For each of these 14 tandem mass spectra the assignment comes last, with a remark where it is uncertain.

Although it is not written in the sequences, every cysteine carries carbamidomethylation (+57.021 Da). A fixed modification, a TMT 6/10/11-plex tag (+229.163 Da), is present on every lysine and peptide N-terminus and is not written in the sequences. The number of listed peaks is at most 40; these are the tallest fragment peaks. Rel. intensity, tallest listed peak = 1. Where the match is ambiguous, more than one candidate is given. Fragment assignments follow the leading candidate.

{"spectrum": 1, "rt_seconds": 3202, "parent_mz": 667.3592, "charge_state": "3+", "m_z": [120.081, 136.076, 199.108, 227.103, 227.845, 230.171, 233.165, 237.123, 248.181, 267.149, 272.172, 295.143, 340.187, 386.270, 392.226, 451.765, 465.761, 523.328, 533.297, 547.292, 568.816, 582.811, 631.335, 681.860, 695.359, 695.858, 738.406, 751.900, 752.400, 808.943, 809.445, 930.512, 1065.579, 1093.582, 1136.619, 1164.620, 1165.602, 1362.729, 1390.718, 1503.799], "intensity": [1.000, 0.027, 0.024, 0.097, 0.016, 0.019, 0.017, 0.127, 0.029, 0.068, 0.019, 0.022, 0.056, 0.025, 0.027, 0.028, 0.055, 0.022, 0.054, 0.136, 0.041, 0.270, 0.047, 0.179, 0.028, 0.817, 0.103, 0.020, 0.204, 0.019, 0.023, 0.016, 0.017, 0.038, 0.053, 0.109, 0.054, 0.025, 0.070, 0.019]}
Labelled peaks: F immonium = 120.081, b9²⁺ = 695.858, b7²⁺ = 582.811, b10²⁺ = 752.400, b6²⁺ = 547.292, y2 = 237.123, b7 = 1164.620, int. PE = 227.103, b9 = 1390.718, int. FF-CO = 267.149, int. PEL = 340.187, b5²⁺ = 465.761, a7 = 1136.619, b8²⁺ = 631.335, b6 = 1093.582, Y immonium = 136.076, b4²⁺ = 392.226, b1 = 386.270, int. PE-CO = 199.108, b11²⁺ isotope = 809.445, b2 = 523.328, int. FF = 295.143, b11²⁺ = 808.943, intact tag = 230.171, b10 = 1503.799, a6 = 1065.579, b5 = 930.512
Potential peptides:
* RHPYFYAPELLFFA	99%
Bonds covered: 11 of 13; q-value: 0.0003; Measured neutral mass: 1999.056 Da

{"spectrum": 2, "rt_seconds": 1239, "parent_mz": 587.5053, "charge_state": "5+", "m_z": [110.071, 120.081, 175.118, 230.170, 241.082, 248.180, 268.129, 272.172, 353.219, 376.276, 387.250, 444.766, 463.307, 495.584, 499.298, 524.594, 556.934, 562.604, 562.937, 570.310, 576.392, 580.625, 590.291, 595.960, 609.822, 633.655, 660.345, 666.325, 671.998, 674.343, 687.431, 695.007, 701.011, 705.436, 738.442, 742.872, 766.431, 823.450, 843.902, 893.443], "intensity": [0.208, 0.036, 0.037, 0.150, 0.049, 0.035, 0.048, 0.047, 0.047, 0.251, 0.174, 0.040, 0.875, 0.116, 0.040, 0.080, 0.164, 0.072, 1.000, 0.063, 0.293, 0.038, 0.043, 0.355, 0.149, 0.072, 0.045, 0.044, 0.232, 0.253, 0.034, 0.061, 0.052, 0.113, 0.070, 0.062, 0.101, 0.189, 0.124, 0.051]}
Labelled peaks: b11³⁺ = 562.937, y2 = 463.307, b12³⁺ = 595.960, y3 = 576.392, b8²⁺ = 674.343, y1 = 376.276, b14³⁺ = 671.998, H immonium = 110.071, b3²⁺ = 387.250, intact tag = 230.170, b7²⁺ = 609.822, b11²⁺ = 843.902, b9³⁺ = 495.584, y4 = 705.436, b10³⁺ = 524.594, b13³⁺ = 633.655, b9²⁺ = 742.872, b15³⁺ = 701.011, b12²⁺ = 893.443, y4²⁺ = 353.219, b4²⁺ = 444.766
Potential peptides:
* KAN(deam)DESNEHSDVIDSQELSK	95%
Bonds covered: 15 of 19; Measured neutral mass: 2932.490 Da

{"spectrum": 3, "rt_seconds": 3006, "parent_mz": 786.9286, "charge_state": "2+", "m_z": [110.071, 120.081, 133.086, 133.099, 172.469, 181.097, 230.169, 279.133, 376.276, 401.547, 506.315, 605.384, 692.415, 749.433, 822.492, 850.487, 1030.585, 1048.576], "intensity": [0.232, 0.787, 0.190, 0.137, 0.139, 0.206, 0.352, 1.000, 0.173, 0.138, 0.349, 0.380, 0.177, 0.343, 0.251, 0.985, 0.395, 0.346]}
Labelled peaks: y2 = 279.133, b6 = 850.487, F immonium = 120.081, b8-H2O = 1030.585, b3 = 605.384, intact tag = 230.169, b2 = 506.315, b8 = 1048.576, b5 = 749.433, a6 = 822.492, b4 = 692.415
Potential peptides:
* YIVSGTPTFVPY	99%
Bonds covered: 7 of 11; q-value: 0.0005; Measured neutral mass: 1571.843 Da

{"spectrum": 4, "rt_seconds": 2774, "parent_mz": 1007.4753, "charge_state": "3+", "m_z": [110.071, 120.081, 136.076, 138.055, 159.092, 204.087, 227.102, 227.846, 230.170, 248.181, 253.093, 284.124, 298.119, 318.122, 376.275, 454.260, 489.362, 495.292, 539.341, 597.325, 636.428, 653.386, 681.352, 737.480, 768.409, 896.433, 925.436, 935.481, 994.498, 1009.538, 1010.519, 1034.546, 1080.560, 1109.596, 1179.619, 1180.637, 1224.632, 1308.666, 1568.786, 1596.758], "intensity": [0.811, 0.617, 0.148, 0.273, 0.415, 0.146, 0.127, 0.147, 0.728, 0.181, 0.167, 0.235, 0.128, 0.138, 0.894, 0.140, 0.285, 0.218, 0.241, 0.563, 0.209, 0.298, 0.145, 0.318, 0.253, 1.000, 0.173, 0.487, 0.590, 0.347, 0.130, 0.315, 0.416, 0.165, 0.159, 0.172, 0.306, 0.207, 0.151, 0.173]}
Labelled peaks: b6 = 896.433, y1 = 376.275, intact tag = 230.170, F immonium = 120.081, y6 = 994.498, b3 = 597.325, W immonium = 159.092, b7 = 1009.538, y3 = 653.386, y4 = 768.409, y2 = 539.341, Y immonium = 136.076, int. PE = 227.102
Potential peptides:
* GFYPSDISVEWESN(deam)GQPEN(deam)NYK	65%
* GFYPSDISVEWESNGQ(deam)PEN(deam)NYK	5%
These differ only in where the modification sits.
Measured neutral mass: 3019.404 Da

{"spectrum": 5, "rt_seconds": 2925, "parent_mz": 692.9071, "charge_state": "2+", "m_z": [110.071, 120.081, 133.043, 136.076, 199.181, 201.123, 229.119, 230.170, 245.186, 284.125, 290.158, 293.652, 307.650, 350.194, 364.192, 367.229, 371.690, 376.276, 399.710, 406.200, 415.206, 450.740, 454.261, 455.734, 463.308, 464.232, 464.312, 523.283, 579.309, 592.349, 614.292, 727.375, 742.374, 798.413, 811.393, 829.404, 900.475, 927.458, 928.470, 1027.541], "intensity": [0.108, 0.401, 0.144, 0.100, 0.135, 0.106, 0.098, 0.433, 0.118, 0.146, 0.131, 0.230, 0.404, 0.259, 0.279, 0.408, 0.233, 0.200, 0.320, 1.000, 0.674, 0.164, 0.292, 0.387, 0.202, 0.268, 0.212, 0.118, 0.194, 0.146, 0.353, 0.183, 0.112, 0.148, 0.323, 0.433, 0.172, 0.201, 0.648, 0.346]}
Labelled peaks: b5-H2O²⁺ = 406.200, b5²⁺ = 415.206, b6 = 928.470, intact tag = 230.170, b5 = 829.404, b1 = 367.229, b6-H2O²⁺ = 455.734, b7 = 1027.541, b5-H2O = 811.393, b3 = 579.309, a6 = 900.475, y2 = 245.186, b4 = 742.374, H immonium = 110.071, Y immonium = 136.076
Potential peptides:
* HPDYSVVLLL	99%
Bonds covered: 7 of 9; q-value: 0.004; Measured neutral mass: 1383.800 Da

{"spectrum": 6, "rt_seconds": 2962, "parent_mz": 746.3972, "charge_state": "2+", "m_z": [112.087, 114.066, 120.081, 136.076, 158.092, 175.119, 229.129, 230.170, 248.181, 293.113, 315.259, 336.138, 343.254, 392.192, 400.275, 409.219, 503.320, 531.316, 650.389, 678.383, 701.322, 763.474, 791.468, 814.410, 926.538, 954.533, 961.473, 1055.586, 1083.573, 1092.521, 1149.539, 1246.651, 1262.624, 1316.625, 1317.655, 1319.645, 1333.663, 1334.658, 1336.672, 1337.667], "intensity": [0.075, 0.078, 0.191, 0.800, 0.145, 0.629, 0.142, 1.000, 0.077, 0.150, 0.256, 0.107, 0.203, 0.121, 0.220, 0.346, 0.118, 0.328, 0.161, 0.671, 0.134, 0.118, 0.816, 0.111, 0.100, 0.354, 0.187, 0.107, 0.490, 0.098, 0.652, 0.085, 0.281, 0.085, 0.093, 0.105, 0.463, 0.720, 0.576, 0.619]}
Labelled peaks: intact tag = 230.170, b5 = 791.468, Y immonium = 136.076, b4 = 678.383, y9 = 1149.539, y1 = 175.119, b7 = 1083.573, b6 = 954.533, y3 = 409.219, b3 = 531.316, a1 = 315.259, b2 = 400.275, b1 = 343.254, F immonium = 120.081, y7 = 961.473, a4 = 650.389, int. YE = 293.113, y1-NH3 = 158.092, y2-NH3 = 229.129, y5 = 701.322, y3-NH3 = 392.192, a3 = 503.320, a5 = 763.474, y6 = 814.410, a7 = 1055.586, int. GMF = 336.138, a6 = 926.538, y8 = 1092.521, R-NH3 immonium = 112.087
Potential peptides:
* LGMFLYEYAR	99%
Bonds covered: 8 of 9; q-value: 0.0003; Measured neutral mass: 1490.780 Da

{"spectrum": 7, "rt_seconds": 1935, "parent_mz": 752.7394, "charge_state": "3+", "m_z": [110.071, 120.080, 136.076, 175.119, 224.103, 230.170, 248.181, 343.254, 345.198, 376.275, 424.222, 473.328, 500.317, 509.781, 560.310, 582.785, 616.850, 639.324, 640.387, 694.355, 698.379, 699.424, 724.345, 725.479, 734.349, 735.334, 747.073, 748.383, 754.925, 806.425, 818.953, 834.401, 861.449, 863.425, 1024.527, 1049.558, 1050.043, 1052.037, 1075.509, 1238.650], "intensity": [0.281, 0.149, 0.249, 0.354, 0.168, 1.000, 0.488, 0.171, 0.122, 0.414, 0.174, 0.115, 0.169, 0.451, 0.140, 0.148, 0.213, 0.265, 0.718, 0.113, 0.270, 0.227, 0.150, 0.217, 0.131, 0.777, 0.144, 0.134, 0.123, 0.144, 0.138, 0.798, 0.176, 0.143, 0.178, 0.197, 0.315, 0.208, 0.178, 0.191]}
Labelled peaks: intact tag = 230.170, b5²⁺ = 509.781, y1 = 175.119, b8²⁺ = 698.379, Y immonium = 136.076, b7²⁺ = 616.850, y10 = 1238.650, y8 = 1024.527, precursor-NH3³⁺ = 747.073, b6²⁺ = 560.310, b10²⁺ = 818.953, y6 = 748.383, b9²⁺ = 754.925, b1 = 345.198
Potential peptides:
* DNSKN(deam)TLYLQMNSLR	80%
* DN(deam)SKNTLYLQMNSLR	20%
These differ only in where the modification sits.
Measured neutral mass: 2255.196 Da

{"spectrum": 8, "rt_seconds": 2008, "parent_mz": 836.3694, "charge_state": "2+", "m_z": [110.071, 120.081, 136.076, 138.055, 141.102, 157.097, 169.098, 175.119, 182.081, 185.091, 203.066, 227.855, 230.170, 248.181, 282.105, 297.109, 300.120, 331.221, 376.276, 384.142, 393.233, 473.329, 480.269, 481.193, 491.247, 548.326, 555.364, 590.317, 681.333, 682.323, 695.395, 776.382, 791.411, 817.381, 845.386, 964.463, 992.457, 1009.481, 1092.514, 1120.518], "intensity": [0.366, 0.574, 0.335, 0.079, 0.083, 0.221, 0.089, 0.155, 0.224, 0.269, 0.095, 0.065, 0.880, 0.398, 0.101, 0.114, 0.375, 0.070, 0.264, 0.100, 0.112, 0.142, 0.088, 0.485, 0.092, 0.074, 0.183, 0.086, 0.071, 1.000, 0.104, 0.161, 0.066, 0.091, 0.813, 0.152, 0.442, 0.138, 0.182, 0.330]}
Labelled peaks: b4 = 682.323, intact tag = 230.170, b5 = 845.386, F immonium = 120.081, y4 = 481.193, b6 = 992.457, int. PSD = 300.120, Y immonium = 136.076, b7 = 1120.518, int. PS = 185.091, y1 = 182.081, int. PS-CO = 157.097, a7 = 1092.514, a6 = 964.463, y2 = 297.109, b1 = 393.233, y3 = 384.142, int. SD = 203.066, int. AP = 169.098, b2 = 480.269, int. AP-CO = 141.102
Potential peptides:
* YSSDYFQAPSDY	99%
Bonds covered: 10 of 11; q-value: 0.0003; Measured neutral mass: 1670.724 Da

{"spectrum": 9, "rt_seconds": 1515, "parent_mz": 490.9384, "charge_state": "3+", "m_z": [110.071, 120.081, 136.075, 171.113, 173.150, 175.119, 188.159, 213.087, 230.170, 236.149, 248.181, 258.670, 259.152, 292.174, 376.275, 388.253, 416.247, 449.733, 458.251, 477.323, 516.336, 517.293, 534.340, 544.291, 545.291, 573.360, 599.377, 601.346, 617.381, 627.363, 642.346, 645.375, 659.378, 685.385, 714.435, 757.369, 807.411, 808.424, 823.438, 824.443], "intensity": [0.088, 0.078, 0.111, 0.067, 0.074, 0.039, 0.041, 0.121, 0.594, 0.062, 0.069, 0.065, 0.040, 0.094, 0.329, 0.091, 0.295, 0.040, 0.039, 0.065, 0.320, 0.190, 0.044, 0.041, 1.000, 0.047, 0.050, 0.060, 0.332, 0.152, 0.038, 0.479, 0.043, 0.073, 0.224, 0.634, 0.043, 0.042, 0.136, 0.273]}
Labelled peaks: no ion series assigned
Potential peptides: not identified
Measured neutral mass: 1469.793 Da

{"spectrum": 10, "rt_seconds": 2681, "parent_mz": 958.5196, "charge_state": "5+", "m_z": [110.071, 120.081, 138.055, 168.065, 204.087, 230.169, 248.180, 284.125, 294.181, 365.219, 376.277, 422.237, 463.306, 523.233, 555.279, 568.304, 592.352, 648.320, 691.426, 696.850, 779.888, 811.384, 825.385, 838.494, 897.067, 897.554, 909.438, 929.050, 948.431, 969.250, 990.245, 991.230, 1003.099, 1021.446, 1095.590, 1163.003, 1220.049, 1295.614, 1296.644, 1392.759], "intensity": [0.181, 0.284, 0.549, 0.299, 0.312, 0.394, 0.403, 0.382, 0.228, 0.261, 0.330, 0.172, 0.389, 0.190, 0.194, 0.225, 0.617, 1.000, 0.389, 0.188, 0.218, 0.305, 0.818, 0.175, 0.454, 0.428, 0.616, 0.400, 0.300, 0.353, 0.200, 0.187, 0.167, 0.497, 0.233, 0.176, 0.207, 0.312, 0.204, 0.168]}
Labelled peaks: b6²⁺ = 648.320, b9²⁺ = 825.385, b11²⁺ = 909.438, y12²⁺ = 929.050, intact tag = 230.169, b6 = 1295.614, F immonium = 120.081, int. APPV = 365.219, int. PPV = 294.181, b5²⁺ = 568.304, y23³⁺ = 990.245, int. PPCPA = 523.233, b7²⁺ = 696.850, int. PPVAG = 422.237
Potential peptides:
* KCCVECPPCPAPPVAGPSVFLFPPKPKDTLM(ox)ISR at M+3	30%
* KCCVECPPCPAPPVAGPSVFLFP(ox)PKPKDTLMISR at M+3	10%
* KCCVECPPCPAPPVAGPSVFLFPP(ox)KPKDTLMISR at M+3	10%
* KCCVECPPCPAPPVAGPSVFLFPPKP(ox)KDTLMISR at M+3	10%
These differ only in where the modification sits.
Measured neutral mass: 4787.562 Da (M+3 peak)

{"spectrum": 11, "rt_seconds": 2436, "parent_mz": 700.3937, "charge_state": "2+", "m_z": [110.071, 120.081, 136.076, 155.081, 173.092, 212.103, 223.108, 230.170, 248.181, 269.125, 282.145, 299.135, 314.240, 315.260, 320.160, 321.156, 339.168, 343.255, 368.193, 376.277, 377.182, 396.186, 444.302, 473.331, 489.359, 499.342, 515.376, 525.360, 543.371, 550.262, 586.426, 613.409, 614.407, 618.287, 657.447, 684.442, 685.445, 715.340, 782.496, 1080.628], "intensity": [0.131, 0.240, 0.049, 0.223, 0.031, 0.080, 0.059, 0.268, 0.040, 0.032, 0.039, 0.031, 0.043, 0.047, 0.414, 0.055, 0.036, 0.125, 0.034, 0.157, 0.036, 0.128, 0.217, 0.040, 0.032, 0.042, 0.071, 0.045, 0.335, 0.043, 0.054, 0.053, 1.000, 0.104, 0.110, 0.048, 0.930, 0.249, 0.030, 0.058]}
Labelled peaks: b4 = 614.407, b5 = 685.445, y3 = 320.160, b3 = 543.371, intact tag = 230.170, y8 = 715.340, F immonium = 120.081, int. GP = 155.081, b2 = 444.302, int. PPSGG = 396.186, b1 = 343.255, a5 = 657.447, y7 = 618.287, int. GGP = 212.103, a3 = 515.376, y2 = 223.108, b10 = 1080.628, a1 = 315.260, b3-H2O = 525.360, int. PPS = 282.145, y4 = 377.182, int. PPSG = 339.168, int. GGPG = 269.125, int. PSGG = 299.135, b6 = 782.496
Potential peptides:
* LTVAAPPSGGPGF	99%
Bonds covered: 9 of 12; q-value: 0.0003; Measured neutral mass: 1398.773 Da

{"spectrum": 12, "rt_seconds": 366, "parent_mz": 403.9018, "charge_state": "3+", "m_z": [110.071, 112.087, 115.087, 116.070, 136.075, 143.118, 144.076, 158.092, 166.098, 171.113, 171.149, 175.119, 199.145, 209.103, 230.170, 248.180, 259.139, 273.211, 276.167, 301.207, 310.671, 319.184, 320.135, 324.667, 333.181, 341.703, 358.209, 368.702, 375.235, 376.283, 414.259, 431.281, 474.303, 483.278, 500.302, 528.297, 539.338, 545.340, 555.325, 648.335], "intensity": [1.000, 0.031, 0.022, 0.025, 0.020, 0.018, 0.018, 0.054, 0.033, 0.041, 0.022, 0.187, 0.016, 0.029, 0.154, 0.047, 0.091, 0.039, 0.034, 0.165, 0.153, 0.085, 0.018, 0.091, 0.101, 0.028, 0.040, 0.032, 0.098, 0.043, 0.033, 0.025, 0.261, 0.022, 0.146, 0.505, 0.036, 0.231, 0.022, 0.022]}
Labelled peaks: H immonium = 110.071, b3 = 528.297, y4 = 474.303, y5 = 545.340, y1 = 175.119, b1 = 301.207, intact tag = 230.170, a3 = 500.302, b4²⁺ = 333.181, y3 = 375.235, y2-NH3 = 259.139, b4-NH3²⁺ = 324.667, y1-NH3 = 158.092, int. AV = 171.113, y3-NH3 = 358.209, a1 = 273.211, y2 = 276.167, b2 = 414.259, b5²⁺ = 368.702, R-NH3 immonium = 112.087, int. HA = 209.103, y6²⁺ = 341.703, b4-NH3 = 648.335, int. VV-CO = 171.149, int. AV-CO = 143.118, int. VV = 199.145
Potential peptides:
* AP(ox)NHAVVTR	90%
Bonds covered: 8 of 8; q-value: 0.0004; Measured neutral mass: 1208.684 Da

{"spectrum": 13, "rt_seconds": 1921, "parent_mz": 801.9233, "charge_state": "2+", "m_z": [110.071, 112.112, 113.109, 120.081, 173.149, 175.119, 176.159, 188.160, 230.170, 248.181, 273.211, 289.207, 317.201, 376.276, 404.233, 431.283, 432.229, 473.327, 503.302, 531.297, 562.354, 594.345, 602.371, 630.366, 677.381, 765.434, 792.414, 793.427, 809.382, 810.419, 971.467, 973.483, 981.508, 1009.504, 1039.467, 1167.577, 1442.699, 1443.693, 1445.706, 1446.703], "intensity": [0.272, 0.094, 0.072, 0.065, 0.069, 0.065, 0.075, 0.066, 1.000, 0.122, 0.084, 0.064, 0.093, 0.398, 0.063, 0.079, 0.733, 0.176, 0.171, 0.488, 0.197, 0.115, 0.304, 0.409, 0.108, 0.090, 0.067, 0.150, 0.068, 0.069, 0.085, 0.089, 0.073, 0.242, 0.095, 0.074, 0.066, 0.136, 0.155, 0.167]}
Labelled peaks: intact tag = 230.170, b2 = 432.229, b3 = 531.297, b4 = 630.366, y1 = 376.276, a4 = 602.371, b7 = 1009.504, a3 = 503.302, b5 = 793.427, y2 = 594.345, b1 = 317.201, a5 = 765.434, y5 = 973.483, a7 = 981.508, y4 = 810.419, y4-H2O = 792.414, a1 = 289.207, a2 = 404.233
Potential peptides:
* SDVVYTDW(diox)K	85%
Bonds covered: 7 of 8; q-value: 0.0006; Measured neutral mass: 1601.832 Da

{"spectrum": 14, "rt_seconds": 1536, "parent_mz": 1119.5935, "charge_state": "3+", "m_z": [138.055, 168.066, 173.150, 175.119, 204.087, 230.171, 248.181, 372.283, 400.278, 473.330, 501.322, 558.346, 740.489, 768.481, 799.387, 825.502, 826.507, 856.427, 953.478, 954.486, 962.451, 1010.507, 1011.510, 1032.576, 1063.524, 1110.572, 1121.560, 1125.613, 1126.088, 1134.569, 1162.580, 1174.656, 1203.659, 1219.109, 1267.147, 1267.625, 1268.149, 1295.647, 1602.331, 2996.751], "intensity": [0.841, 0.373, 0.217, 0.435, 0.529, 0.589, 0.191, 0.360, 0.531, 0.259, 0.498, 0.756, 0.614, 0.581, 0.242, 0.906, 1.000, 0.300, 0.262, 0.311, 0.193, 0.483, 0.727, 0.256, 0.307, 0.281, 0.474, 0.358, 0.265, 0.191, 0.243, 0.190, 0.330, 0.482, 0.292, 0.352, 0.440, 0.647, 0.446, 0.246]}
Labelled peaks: b7 = 825.502, b4 = 558.346, y15 = 1295.647, a6 = 740.489, intact tag = 230.171, b6 = 768.481, b2 = 400.278, b3 = 501.322, y12 = 1010.507, y1 = 175.119, a2 = 372.283, y11 isotope = 954.486, y10 = 856.427, y11 = 953.478, a3 = 473.330
Potential peptides:
* GLTGPIGP(ox)P(ox)GPAGANGEKGEVGPP(ox)GPAGSAGAR	15%
* GLTGPIGPP(ox)GP(ox)AGANGEKGEVGPP(ox)GPAGSAGAR	15%
These differ only in where the modification sits.
Measured neutral mass: 3355.759 Da

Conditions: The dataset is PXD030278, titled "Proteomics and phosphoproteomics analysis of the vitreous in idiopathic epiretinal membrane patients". The origin of the sample is Homo sapiens. Recorded for this sample: material: vitreous humor. Enzyme: trypsin. Mass spectrometer Orbitrap Exploris 480, fragmentation HCD.